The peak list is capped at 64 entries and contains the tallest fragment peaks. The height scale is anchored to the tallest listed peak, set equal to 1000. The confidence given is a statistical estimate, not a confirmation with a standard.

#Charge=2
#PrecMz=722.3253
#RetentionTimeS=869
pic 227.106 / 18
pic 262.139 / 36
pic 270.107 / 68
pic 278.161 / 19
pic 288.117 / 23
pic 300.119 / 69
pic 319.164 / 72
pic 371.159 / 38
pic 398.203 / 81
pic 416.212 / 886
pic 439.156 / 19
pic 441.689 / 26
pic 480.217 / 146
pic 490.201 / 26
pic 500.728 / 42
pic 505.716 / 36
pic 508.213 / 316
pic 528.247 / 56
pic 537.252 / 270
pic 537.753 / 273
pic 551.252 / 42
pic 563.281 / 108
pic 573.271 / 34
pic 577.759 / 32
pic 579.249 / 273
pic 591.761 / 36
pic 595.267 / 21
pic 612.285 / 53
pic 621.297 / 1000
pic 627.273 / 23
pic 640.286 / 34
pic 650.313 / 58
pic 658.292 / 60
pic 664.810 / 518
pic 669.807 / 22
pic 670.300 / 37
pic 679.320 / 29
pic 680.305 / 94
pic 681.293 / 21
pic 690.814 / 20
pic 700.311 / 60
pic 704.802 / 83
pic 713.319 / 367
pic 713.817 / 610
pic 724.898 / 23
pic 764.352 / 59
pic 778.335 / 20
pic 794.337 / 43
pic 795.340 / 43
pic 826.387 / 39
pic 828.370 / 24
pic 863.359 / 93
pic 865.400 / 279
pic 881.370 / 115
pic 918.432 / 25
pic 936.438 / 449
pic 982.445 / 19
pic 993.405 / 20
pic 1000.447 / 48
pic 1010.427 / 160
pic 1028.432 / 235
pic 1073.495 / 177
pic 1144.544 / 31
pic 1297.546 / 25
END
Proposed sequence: DSPAHATNSFPGDK [99%]
Elemental formula: C61H90N18O23
Theoretical neutral mass: 1442.6426 Da
Precursor error: -4.6 ppm
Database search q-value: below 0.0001
Peak identities: y2 (262.139), internal PGD (270.107), b3 (300.119), y3 (319.164), b4 (371.159), y4-H2O (398.203), y4 (416.212), a5 (480.217), b5-H2O (490.201), b10-H2O++ (505.716), b5 (508.213), y10-H2O++ (528.247), y10++ (537.252), y10++ 13C (537.753), a6 (551.252), y5 (563.281), b6 (579.249), b12++ (591.761), y12-H2O++ (612.285), y12++ (621.297), y6 (650.313), y13++ (664.810), b7 (680.305), prec-H2O++ (713.319), prec-NH3++ (713.817), y7 (764.352), b8 (794.337), b8 13C (795.340), b9-H2O (863.359), y8 (865.400), b9 (881.370), y9-H2O (918.432), y9 (936.438), a10 (1000.447), b10-H2O (1010.427), b10 (1028.432), y10 (1073.495), y11 (1144.544), b13 (1297.546)

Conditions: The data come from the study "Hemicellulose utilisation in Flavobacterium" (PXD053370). Sample origin: Flavobacterium sp. F52. Conditions of this sample: strain: DSM2064 (UW101); material: whole cells; medium: minimal A medium with xyloglucan. The sample was digested using trypsin. Mass spectrometer used: Orbitrap Fusion.